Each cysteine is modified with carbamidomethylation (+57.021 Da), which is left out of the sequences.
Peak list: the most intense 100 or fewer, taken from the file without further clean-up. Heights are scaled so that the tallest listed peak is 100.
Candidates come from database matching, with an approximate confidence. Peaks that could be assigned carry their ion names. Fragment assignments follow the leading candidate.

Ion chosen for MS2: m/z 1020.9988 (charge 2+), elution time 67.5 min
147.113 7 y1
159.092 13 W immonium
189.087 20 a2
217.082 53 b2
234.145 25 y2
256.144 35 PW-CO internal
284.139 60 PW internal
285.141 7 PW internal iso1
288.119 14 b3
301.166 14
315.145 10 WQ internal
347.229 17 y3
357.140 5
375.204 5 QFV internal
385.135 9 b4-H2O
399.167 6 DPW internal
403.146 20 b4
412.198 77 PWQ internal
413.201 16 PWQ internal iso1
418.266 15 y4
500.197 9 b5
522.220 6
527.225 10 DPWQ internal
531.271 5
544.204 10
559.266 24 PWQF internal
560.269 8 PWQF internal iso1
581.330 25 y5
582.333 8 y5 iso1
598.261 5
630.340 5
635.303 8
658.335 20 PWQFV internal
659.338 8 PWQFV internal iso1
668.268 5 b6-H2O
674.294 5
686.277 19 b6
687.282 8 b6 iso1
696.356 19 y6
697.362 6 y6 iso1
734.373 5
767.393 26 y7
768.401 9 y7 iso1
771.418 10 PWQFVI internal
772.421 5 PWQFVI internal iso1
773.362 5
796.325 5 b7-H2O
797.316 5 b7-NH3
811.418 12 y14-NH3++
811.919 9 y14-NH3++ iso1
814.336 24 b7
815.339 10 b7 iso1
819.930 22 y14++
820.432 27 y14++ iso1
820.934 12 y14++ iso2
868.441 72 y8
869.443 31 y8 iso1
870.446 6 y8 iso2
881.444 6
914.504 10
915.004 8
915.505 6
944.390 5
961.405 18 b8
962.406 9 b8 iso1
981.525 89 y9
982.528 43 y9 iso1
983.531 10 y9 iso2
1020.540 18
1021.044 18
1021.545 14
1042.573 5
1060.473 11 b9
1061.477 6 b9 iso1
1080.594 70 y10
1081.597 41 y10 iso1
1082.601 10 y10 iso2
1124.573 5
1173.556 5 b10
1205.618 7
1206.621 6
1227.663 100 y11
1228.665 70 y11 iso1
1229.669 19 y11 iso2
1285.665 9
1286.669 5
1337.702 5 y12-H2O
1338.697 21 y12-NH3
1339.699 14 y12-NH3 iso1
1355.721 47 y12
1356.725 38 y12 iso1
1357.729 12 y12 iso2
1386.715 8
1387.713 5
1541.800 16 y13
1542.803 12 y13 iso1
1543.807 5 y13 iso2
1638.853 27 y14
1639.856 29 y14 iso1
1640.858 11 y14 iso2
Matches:
1) SEADPWQFVITADYALSK - 0.99
Mods: none
Elemental formula: C94H137N21O30
Monoisotopic mass: 2039.9840 Da
Mass error: -0.5 ppm
Species: Cupriavidus necator
Observed mass: 2039.983 Da
Stretches of unproven order: S1-E2

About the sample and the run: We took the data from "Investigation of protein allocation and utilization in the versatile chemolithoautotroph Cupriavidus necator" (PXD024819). The sample is from Cupriavidus necator H16. Experimental condition: strain: H16 (DSM 428); genome: GCA_000009285.2; material: whole cells; setting: chemostat steady state; medium: minimal medium, ammonium limitation (fructose carbon source); dilution rate: 0.20 per hour. Digestion protease: trypsin. Which instrument and fragmentation? Q Exactive HF and HCD.